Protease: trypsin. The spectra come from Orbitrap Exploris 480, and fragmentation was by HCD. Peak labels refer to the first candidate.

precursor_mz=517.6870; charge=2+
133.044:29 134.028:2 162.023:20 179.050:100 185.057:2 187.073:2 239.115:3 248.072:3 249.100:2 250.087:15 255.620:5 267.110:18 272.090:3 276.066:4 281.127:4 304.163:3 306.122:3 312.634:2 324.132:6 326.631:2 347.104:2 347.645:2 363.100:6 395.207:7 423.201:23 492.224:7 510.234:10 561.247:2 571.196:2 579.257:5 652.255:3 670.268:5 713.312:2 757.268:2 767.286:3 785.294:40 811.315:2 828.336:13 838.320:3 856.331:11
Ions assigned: immonium C(cam) (133.04), y1 (179.05), EG internal (187.07), a2 (239.12), SC(cam) internal (248.07), b2-H2O (249.10), y2 (250.09), b5^2 (255.62), b2 (267.11), C(cam)D internal (276.07), b3-H2O (306.12), b3 (324.13), b6-H2O^2 (326.63), y3-H2O (347.10), SC(cam)D internal (363.10), a4 (395.21), b4 (423.20), b5-H2O (492.22), b5 (510.23), b6-H2O (652.26), b6 (670.27), b7-H2O (767.29), b7 (785.29), a8 (828.34), b8-H2O (838.32), b8 (856.33)
Best match: HEGVSC(cam)DAC(cam) [secure]
Modifications: carbamidomethylation on C6 and carbamidomethylation on C9
Elemental formula: C38H59N13O17S2
Monoisotopic mass: 1033.3593 Da
Intensity explained: 86%
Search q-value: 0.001
Precursor neutral mass: 1033.359 Da
Specificity: one end was not made by the enzyme